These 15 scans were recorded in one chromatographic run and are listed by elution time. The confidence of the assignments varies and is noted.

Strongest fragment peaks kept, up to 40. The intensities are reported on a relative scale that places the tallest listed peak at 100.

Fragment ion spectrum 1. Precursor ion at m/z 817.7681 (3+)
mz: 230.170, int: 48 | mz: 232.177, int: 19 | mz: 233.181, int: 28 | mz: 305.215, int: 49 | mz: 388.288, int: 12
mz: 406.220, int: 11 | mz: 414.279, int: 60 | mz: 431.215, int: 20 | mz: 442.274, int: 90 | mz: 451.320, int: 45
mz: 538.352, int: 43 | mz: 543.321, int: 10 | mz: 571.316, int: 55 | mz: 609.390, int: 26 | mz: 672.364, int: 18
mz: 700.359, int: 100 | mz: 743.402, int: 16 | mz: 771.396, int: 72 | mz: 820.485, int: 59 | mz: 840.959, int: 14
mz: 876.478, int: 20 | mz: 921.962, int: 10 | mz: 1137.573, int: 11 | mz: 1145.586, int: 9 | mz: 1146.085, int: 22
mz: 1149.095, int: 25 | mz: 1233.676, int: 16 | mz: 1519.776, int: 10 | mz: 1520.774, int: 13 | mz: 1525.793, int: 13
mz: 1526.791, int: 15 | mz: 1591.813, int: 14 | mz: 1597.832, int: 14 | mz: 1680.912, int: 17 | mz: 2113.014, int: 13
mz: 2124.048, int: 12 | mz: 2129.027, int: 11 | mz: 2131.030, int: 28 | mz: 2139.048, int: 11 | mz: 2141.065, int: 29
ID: [TMTpro]-HEEAPGHRPTTNPNASK[TMTpro] 99%
Calculated mass: 2450.2912 Da | Intensity explained: 65% | Taxon: Rattus norvegicus | Stretches of unproven order: P5-R8, P9-N12, P13-N14
Fragment annotation:
451.320	y1 +K[TMTpro]
538.352	y2 +S
609.390	y3 +A
820.485	y5 +PN
1233.676	y9
1680.912	y13
840.959	y13^2
876.478	y14^2 +A
442.274	b1 +[TMTpro]-H
571.316	b2 +E
700.359	b3 +E
771.396	b4 +A
921.962	b14^2
414.279	a1
543.321	a2
672.364	a3
743.402	a4
305.215	intact tag

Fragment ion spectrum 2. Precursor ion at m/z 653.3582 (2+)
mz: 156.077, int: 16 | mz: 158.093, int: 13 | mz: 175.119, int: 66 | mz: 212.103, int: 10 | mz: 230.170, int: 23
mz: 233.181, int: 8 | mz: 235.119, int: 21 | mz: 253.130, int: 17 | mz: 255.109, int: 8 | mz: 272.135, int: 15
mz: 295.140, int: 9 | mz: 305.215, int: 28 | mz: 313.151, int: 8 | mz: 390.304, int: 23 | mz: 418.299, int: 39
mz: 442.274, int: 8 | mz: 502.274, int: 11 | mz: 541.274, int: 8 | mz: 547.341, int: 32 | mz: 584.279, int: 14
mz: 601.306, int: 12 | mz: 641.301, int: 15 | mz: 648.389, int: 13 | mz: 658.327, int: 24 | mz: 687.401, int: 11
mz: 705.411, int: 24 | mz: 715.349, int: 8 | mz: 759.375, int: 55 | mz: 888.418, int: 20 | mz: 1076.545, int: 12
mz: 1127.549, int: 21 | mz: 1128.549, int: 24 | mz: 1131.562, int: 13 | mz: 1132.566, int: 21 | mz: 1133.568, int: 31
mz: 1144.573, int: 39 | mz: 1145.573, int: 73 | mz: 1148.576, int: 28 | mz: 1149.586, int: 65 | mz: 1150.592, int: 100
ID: [TMTpro]-LETGPGGTNR 99%
Calculated mass: 1304.7009 Da | Intensity explained: 43% | Taxon: Rattus norvegicus | Stretches of unproven order: P5-N9
Fragment annotation:
175.119	y1 +R
601.306	y6
658.327	y7 +G
759.375	y8 +T
888.418	y9 +E
418.299	b1 +[TMTpro]-L
547.341	b2 +E
648.389	b3 +T
705.411	b4 +G
158.093	y1-17
272.135	y2-17
584.279	y6-17
641.301	y7-17
687.401	b4-18
390.304	a1
212.103	internal-GPG
313.151	internal-TGPG
305.215	intact tag

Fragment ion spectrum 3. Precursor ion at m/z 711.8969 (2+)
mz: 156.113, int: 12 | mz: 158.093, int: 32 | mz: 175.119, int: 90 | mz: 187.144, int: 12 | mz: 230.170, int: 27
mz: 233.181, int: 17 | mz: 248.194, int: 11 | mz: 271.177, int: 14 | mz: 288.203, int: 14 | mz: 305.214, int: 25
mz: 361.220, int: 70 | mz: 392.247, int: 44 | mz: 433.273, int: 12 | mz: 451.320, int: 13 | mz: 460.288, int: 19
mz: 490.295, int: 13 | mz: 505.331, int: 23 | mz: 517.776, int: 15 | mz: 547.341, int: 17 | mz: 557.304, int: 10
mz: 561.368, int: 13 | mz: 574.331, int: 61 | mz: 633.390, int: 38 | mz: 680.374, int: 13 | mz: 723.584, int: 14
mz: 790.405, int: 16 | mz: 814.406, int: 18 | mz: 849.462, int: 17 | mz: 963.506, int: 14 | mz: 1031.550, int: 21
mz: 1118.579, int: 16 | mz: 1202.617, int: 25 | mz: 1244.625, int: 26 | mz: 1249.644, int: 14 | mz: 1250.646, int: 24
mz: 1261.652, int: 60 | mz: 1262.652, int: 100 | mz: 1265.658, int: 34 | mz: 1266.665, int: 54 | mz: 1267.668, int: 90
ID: [TMTpro]-SLQSENATLR 99%
Calculated mass: 1421.7799 Da | Intensity explained: 38% | Stretches of unproven order: S4-E5, A7-T8
Fragment annotation:
175.119	y1 +R
288.203	y2 +L
460.288	y4 +AT
574.331	y5 +N
790.405	y7 +SE
1031.550	y9 +LQ
392.247	b1 +[TMTpro]-S
505.331	b2 +L
633.390	b3 +Q
849.462	b5 +SE
963.506	b6 +N
158.093	y1-17
271.177	y2-17
557.304	y5-17
305.214	intact tag

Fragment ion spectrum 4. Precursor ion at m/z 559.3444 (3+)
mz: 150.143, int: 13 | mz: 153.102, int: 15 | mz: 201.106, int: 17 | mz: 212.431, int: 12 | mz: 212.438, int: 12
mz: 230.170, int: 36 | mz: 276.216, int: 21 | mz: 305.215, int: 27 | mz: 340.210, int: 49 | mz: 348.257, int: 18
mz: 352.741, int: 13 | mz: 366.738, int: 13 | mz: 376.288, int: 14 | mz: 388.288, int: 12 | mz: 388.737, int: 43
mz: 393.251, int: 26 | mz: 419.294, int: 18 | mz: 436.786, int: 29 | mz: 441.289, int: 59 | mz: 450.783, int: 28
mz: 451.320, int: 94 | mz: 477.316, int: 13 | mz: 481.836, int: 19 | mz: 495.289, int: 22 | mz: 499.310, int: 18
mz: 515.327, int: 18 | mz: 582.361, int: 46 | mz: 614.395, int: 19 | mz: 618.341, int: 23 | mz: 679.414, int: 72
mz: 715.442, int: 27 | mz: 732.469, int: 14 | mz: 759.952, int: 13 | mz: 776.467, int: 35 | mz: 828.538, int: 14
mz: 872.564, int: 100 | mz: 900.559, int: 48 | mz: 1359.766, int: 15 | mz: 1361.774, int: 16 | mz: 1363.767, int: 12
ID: [TMTpro]-RAVTPAPPMK[TMTpro] 99%
Calculated mass: 1675.0100 Da | Intensity explained: 59% | Stretches of unproven order: R1-T4, P5-A6
Fragment annotation:
451.320	y1 +K[TMTpro]
582.361	y2 +M
679.414	y3 +P
340.210	y3^2
776.467	y4 +P
388.737	y4^2
732.469	b4
366.738	b4^2
900.559	b6 +PA
450.783	b6^2
499.310	b7^2 +P
515.327	b2-17
614.395	b3-17
715.442	b4-17
872.564	a6
305.215	intact tag

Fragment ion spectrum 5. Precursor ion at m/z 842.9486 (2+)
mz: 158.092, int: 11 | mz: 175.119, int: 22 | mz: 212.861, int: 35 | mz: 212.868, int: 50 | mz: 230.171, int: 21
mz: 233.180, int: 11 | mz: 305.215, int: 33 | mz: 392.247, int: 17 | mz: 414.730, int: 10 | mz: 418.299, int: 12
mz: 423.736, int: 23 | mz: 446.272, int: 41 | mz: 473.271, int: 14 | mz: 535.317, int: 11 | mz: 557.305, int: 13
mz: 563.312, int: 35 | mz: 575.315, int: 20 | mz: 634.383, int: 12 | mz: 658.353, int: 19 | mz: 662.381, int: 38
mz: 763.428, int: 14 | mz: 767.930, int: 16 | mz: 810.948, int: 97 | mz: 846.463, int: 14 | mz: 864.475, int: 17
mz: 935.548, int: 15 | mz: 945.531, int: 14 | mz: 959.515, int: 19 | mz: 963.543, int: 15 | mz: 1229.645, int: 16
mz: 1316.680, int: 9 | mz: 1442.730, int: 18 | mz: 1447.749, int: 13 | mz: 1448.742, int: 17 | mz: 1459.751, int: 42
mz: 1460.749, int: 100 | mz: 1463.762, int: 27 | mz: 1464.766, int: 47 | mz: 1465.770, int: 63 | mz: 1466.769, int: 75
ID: [TMTpro]-SGNVTTVM[Oxidation]ETIGR 99%
Calculated mass: 1683.8786 Da | Intensity explained: 45% | Taxon: Rattus norvegicus | Stretches of unproven order: G2-N3, T10-G12
Fragment annotation:
175.119	y1 +R
446.272	y4 +TIG
575.315	y5 +E
392.247	b1 +[TMTpro]-S
563.312	b3 +GN
662.381	b4 +V
763.428	b5 +T
864.475	b6 +T
963.543	b7 +V
158.092	y1-17
557.305	y5-18
658.353	y6-64
959.515	y9-64
1229.645	y12-64
846.463	b6-18
945.531	b7-18
535.317	a3
634.383	a4
935.548	a7
810.948	prec-64^2
305.215	intact tag

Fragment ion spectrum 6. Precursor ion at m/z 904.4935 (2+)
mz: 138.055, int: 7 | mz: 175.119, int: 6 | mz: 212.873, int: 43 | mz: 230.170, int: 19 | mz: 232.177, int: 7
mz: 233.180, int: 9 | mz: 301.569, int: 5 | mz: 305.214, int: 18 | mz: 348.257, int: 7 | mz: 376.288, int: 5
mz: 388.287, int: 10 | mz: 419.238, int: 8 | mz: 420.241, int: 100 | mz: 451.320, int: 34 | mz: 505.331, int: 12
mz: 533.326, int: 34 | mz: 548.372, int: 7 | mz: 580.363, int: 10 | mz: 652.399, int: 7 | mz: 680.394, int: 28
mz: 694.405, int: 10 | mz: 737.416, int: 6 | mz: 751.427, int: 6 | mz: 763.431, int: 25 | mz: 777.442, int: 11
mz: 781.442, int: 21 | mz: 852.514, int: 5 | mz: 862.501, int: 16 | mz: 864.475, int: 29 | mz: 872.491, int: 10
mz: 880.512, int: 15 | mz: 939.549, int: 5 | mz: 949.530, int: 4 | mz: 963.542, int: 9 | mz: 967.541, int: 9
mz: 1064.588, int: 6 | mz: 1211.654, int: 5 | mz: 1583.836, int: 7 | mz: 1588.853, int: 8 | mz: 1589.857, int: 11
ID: [TMTpro]-DIFTVSM[Oxidation]NEK[TMTpro] 99%
Calculated mass: 1806.9683 Da | Intensity explained: 71% | Taxon: Rattus norvegicus | Stretches of unproven order: none
Fragment annotation:
451.320	y1 +K[TMTpro]
580.363	y2 +E
694.405	y3 +N
420.241	b1 +[TMTpro]-D
533.326	b2 +I
680.394	b3 +F
781.442	b4 +T
880.512	b5 +V
967.541	b6 +S
777.442	y4-64
864.475	y5-64
963.542	y6-64
1064.588	y7-64
1211.654	y8-64
763.431	b4-18
862.501	b5-18
949.530	b6-18
505.331	a2
652.399	a3
852.514	a5
939.549	a6
872.491	prec-64^2
305.214	intact tag

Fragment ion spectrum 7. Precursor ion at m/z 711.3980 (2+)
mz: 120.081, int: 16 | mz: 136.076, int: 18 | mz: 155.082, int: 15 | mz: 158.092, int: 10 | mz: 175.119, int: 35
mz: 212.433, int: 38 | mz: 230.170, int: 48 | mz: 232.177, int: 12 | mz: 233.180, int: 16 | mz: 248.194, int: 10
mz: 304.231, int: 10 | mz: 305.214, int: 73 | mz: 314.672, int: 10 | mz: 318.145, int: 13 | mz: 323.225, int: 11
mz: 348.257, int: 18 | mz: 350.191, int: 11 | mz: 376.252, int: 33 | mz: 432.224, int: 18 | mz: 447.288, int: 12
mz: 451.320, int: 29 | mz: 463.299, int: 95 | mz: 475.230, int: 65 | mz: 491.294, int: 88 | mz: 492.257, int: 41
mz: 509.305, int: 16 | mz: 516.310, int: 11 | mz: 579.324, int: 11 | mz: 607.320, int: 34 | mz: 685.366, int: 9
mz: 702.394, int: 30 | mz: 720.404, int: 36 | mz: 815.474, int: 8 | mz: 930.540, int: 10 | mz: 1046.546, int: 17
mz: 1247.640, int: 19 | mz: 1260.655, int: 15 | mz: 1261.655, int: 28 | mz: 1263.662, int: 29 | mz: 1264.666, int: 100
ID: [TMTpro]-AAC[Carbamidomethyl]LPLPGYR 99%
Calculated mass: 1420.7821 Da | Intensity explained: 42% | Taxon: Rattus norvegicus | Stretches of unproven order: P5-L6, P7-Y9
Fragment annotation:
175.119	y1 +R
492.257	y4 +PGY
702.394	y6 +PL
815.474	y7 +L
1046.546	y9 +AC[Carbamidomethyl]
376.252	b1 +[TMTpro]-A
447.288	b2 +A
607.320	b3 +C[Carbamidomethyl]
720.404	b4 +L
930.540	b6 +PL
158.092	y1-17
475.230	y4-17
685.366	y6-17
348.257	a1
579.324	a3
318.145	internal-PGY
136.076	Y immonium
305.214	intact tag

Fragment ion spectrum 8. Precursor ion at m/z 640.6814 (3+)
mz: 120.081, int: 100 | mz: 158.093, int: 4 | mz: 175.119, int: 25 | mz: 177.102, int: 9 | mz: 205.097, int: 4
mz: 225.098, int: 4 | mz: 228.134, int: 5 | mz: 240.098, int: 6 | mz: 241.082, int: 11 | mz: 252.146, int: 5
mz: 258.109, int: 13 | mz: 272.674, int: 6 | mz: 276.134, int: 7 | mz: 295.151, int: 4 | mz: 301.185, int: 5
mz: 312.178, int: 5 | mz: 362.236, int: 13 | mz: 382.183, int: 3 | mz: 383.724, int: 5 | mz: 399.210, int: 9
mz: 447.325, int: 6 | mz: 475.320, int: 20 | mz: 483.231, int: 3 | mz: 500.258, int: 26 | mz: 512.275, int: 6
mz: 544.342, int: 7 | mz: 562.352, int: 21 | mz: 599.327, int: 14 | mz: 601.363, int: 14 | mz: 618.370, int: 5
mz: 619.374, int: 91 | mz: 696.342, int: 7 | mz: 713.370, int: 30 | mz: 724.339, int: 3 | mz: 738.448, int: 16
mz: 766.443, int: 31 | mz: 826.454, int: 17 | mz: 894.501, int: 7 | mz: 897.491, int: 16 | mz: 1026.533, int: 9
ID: [TMTpro]-GLSGFQEALNVTSHR 99%
Calculated mass: 1919.0186 Da | Intensity explained: 92% | Taxon: Rattus norvegicus | Stretches of unproven order: none
Fragment annotation:
175.119	y1 +R
312.178	y2 +H
399.210	y3 +S
500.258	y4 +T
599.327	y5 +V
713.370	y6 +N
826.454	y7 +L
897.491	y8 +A
1026.533	y9 +E
362.236	b1 +[TMTpro]-G
475.320	b2 +L
562.352	b3 +S
619.374	b4 +G
766.443	b5 +F
894.501	b6 +Q
158.093	y1-17
295.151	y2-17
382.183	y3-17
483.231	y4-17
696.342	y6-17
544.342	b3-18
601.363	b4-18
447.325	a2
738.448	a5
177.102	internal-GF-28
205.097	internal-GF
225.098	internal-SH
228.134	internal-LN
240.098	internal-QE-18
258.109	internal-QE
276.134	internal-FQ
120.081	F immonium

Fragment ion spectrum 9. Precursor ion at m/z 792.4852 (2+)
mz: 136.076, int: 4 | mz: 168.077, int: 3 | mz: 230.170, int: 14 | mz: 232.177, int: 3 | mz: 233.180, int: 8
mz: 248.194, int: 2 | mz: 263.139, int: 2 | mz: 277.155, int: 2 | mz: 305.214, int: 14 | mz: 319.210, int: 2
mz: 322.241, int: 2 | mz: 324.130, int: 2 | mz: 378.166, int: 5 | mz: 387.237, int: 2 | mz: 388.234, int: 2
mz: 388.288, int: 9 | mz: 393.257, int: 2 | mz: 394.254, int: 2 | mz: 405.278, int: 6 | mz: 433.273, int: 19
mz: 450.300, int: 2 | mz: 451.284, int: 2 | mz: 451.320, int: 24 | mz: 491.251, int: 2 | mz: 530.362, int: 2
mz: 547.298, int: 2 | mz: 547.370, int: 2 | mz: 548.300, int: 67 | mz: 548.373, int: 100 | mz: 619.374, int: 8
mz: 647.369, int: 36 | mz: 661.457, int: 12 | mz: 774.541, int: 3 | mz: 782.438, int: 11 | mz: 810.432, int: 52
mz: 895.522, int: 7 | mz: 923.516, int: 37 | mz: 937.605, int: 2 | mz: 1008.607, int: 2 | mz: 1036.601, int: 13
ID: [TMTpro]-QDVYLLPK[TMTpro] 99%
Calculated mass: 1582.9580 Da | Intensity explained: 88% | Stretches of unproven order: none
Fragment annotation:
451.320	y1 +K[TMTpro]
548.373	y2 +P
661.457	y3 +L
774.541	y4 +L
937.605	y5 +Y
433.273	b1 +[TMTpro]-Q
548.300	b2 +D
647.369	b3 +V
810.432	b4 +Y
923.516	b5 +L
1036.601	b6 +L
530.362	y2-18
405.278	a1
619.374	a3
782.438	a4
895.522	a5
1008.607	a6
263.139	internal-VY
277.155	internal-YL
378.166	internal-DVY
491.251	internal-DVYL
136.076	Y immonium
305.214	intact tag

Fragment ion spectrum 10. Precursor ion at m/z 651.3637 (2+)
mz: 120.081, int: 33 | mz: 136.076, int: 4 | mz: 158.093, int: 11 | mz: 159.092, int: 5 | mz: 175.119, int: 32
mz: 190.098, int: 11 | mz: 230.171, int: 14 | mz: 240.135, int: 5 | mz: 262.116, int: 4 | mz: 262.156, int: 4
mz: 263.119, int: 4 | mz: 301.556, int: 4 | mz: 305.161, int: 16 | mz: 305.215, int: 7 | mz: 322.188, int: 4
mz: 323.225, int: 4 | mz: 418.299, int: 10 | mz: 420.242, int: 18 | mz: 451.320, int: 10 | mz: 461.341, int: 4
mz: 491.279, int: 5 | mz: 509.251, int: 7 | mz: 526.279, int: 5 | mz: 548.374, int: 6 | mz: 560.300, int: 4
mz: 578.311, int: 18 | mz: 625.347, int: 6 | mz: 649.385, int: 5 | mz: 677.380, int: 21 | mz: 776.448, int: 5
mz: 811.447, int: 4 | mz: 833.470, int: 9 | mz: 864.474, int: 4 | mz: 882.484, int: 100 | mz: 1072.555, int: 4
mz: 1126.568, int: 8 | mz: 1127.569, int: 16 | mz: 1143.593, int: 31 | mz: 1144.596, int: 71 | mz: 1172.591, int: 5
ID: [TMTpro]-DASVVGFFR 99%
Calculated mass: 1300.7100 Da | Intensity explained: 58% | Taxon: Rattus norvegicus | Stretches of unproven order: none
Fragment annotation:
175.119	y1 +R
322.188	y2 +F
526.279	y4 +GF
625.347	y5 +V
811.447	y7 +SV
882.484	y8 +A
420.242	b1 +[TMTpro]-D
491.279	b2 +A
578.311	b3 +S
677.380	b4 +V
776.448	b5 +V
833.470	b6 +G
158.093	y1-17
305.161	y2-17
509.251	y4-17
864.474	y8-18
560.300	b3-18
649.385	a4
120.081	F immonium
305.215	intact tag

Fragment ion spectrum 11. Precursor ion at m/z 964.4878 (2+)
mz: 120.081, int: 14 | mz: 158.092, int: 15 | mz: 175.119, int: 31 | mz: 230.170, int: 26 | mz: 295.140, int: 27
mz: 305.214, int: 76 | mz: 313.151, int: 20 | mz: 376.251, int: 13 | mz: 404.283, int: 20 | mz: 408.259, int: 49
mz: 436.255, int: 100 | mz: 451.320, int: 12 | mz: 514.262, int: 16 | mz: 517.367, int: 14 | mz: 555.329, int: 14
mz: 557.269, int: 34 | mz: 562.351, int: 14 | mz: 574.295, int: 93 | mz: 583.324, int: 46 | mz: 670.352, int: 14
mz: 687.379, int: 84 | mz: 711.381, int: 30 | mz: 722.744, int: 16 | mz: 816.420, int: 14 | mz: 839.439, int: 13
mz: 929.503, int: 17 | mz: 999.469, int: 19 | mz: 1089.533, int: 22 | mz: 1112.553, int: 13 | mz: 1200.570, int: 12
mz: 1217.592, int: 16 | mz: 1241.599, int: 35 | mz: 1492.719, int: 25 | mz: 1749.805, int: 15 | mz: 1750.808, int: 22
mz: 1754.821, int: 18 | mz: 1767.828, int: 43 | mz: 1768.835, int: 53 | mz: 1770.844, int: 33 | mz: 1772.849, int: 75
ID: [TMTpro]-MFQQC[Carbamidomethyl]LELPSQSR 99%
Calculated mass: 1926.9616 Da | Intensity explained: 68% | Taxon: Rattus norvegicus | Stretches of unproven order: P9-S12
Fragment annotation:
175.119	y1 +R
574.295	y5
687.379	y6 +L
816.420	y7 +E
929.503	y8 +L
1089.533	y9 +C[Carbamidomethyl]
1217.592	y10 +Q
1492.719	y12 +FQ
436.255	b1 +[TMTpro]-M
583.324	b2 +F
711.381	b3 +Q
839.439	b4 +Q
999.469	b5 +C[Carbamidomethyl]
1112.553	b6 +L
1241.599	b7 +E
158.092	y1-17
557.269	y5-17
670.352	y6-17
1200.570	y10-17
408.259	a1
555.329	a2
295.140	internal-PSQ-18
313.151	internal-PSQ
120.081	F immonium
305.214	intact tag

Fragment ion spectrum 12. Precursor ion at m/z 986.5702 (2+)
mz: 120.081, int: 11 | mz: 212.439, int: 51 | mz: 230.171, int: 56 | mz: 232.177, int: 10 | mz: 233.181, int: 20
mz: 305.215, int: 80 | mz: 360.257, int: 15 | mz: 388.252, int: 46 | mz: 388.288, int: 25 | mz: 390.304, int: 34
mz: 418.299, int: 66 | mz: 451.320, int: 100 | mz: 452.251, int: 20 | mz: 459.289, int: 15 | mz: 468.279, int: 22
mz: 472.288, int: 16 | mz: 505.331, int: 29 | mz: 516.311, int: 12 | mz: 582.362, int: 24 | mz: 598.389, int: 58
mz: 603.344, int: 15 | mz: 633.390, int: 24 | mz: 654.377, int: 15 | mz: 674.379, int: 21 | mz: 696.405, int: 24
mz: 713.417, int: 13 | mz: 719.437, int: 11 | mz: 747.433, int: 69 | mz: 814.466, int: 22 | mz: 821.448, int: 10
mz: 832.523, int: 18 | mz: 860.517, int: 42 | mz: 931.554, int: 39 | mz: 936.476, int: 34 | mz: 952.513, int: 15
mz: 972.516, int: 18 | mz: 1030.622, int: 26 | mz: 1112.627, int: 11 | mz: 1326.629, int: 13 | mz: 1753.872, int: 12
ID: [TMTpro]-LSQNIAVQTDFK[TMTpro] 99%
Calculated mass: 1971.1286 Da | Intensity explained: 56% | Stretches of unproven order: none
Fragment annotation:
451.320	y1 +K[TMTpro]
598.389	y2 +F
713.417	y3 +D
814.466	y4 +T
1112.627	y7 +AVQ
418.299	b1 +[TMTpro]-L
505.331	b2 +S
633.390	b3 +Q
747.433	b4 +N
860.517	b5 +I
931.554	b6 +A
1030.622	b7 +V
390.304	a1
719.437	a4
832.523	a5
120.081	F immonium
305.215	intact tag

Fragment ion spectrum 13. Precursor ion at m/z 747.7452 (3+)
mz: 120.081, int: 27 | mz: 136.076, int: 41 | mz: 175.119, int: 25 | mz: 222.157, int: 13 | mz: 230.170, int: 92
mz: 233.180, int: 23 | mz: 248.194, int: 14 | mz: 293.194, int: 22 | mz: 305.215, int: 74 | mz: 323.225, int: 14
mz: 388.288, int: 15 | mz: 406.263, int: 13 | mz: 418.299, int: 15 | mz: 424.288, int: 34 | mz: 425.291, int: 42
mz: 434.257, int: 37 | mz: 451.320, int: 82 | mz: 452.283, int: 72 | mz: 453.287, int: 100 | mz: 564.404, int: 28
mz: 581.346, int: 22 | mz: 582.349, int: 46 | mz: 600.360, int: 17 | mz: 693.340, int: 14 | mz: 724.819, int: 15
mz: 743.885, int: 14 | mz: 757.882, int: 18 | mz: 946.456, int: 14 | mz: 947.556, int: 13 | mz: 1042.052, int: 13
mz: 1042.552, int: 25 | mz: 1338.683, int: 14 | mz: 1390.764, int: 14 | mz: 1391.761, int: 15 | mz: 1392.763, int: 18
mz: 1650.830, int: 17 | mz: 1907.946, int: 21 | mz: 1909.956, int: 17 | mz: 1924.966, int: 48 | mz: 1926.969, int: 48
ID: [TMTpro]-ESGDRNFAIGYYLK[TMTpro] 99%
Calculated mass: 2240.2087 Da | Intensity explained: 30% | Taxon: Rattus norvegicus | Stretches of unproven order: S2-D4, R5-I9, G10-Y11
Fragment annotation:
451.320	y1 +K[TMTpro]
564.404	y2 +L
947.556	y5 +GYY
434.257	b1 +[TMTpro]-E
693.340	b4 +SGD
757.882	b11^2
946.456	b6-17
406.263	a1
120.081	F immonium
136.076	Y immonium
305.215	intact tag

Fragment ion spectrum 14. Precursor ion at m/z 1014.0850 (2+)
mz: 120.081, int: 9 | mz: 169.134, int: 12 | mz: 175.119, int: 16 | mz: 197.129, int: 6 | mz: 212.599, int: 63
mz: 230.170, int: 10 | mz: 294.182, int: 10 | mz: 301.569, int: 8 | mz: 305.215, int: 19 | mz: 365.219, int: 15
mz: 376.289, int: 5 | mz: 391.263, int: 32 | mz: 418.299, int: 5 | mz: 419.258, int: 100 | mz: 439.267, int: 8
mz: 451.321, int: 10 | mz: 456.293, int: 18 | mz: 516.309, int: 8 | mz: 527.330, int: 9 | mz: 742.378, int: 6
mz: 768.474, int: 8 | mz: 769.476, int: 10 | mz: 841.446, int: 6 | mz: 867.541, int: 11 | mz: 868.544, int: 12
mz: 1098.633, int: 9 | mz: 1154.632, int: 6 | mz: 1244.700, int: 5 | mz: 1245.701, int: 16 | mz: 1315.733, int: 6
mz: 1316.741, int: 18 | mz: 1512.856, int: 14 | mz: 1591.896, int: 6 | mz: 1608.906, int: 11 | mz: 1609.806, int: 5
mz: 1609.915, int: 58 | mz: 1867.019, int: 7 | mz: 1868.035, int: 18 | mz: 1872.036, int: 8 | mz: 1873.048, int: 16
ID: [TMTpro]-NPPVAFTEVLQAPAIR 99%
Calculated mass: 2026.1536 Da | Intensity explained: 49% | Stretches of unproven order: P3-V4, F6-E8, L10-Q11, P13-I15
Fragment annotation:
175.119	y1 +R
456.293	y4 +PAI
527.330	y5 +A
768.474	y7 +LQ
867.541	y8 +V
1244.700	y11 +FTE
1315.733	y12 +A
1608.906	y15 +PPV
419.258	b1 +[TMTpro]-N
516.309	b2 +P
439.267	y4-17
1591.896	y15-17
391.263	a1
294.182	internal-PPV
365.219	internal-PPVA
120.081	F immonium
305.215	intact tag
868.544	y8 M+1

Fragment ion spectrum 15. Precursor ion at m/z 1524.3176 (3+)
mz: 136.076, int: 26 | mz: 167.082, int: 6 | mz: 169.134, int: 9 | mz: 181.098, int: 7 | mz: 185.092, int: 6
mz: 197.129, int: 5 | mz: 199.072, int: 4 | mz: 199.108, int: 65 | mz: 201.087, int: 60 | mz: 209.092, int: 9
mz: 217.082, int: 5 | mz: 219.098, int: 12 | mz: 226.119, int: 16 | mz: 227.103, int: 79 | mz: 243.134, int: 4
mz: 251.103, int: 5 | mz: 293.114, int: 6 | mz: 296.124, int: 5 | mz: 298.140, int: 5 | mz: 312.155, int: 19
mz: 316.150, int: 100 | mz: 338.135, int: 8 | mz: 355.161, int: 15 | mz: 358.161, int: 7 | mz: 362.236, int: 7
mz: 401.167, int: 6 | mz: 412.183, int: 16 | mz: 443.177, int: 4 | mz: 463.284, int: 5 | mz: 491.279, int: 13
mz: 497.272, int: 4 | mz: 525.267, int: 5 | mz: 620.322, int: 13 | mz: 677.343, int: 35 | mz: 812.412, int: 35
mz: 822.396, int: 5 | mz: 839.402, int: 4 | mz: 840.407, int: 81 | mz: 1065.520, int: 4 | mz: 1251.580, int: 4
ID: [TMTpro]-GEEGYPQEGILEDMPVDPSSEAYEMPSEEGYQDYEPEA 60%
Fragment annotation:
219.098	y2 +EA
316.150	y3 +P
362.236	b1 +[TMTpro]-G
491.279	b2 +E
620.322	b3 +E
677.343	b4 +G
840.407	b5 +Y
1065.520	b7 +PQ
1251.580	b9 +EG
201.087	y2-18
298.140	y3-18
822.396	b5-18
463.284	a2
812.412	a5
167.082	internal-PS-18
169.134	internal-PV-28
185.092	internal-PS
197.129	internal-PV
199.072	internal-SE-18
199.108	internal-EP-28
209.092	internal-EP-18
217.082	internal-SE
226.119	internal-PQ
227.103	internal-EP
243.134	internal-LE
293.114	internal-YE
312.155	internal-PVD
355.161	internal-PQE
358.161	internal-LED
401.167	internal-PSSE
412.183	internal-PQEG
443.177	internal-PSEE
525.267	internal-PQEGI
136.076	Y immonium

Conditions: This one is from Rattus norvegicus. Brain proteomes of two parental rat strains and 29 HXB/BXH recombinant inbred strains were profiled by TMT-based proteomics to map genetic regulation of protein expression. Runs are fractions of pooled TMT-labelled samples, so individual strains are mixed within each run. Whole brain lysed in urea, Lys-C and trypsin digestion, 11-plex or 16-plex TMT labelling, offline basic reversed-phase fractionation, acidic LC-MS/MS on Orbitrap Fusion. Experimental condition: material: whole brain. Protein digestion was performed with trypsin. Mass spectrometer: Orbitrap Fusion. Fragmentation method: HCD.